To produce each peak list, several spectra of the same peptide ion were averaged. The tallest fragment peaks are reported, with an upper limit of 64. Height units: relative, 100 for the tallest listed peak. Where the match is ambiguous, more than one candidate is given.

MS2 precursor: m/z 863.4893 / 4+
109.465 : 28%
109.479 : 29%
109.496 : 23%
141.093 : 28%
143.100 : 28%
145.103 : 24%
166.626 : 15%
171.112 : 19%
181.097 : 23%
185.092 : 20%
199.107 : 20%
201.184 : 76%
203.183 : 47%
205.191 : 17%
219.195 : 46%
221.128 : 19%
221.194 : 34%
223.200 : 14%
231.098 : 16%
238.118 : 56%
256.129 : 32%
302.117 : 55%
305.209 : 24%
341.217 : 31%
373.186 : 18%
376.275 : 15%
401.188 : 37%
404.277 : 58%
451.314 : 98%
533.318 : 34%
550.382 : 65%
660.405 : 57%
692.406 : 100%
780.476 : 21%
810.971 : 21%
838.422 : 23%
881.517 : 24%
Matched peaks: y1+ +K[iTRAQ8plex] 451.314, y2+ +V 550.382, y4+ +TE 780.476, y5+ +T 881.517, b1+ +[iTRAQ8plex]-V 404.277, b2+ +E 533.318, b5+ +TGM[Oxidation] 838.422, b7++ +IK[iTRAQ8plex] 692.406, internal-PTG-H2O 238.118, internal-PTG 256.129, internal-PGM[Oxidation] 302.117, internal-PGM[Oxidation]V 401.188, tag ion 305.209
Top candidate: [iTRAQ8plex]-VETGM[Oxidation]IK[iTRAQ8plex]PGM[Oxidation]VVTFAPTGLTTEVK[iTRAQ8plex]
Confidence: probable, 90%
Formula: C133[13C]21H260N35[15N]3O45S2 | Calculated mass: 3449.9282 Da | Share of listed intensity explained: 49% | Backbone bonds with an ion: 8 of 23 | Stretches of unproven order: T3-M5, I6-K7, P8-L19, T21-E22

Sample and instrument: Sample origin: Arabidopsis thaliana. Fragmented by HCD.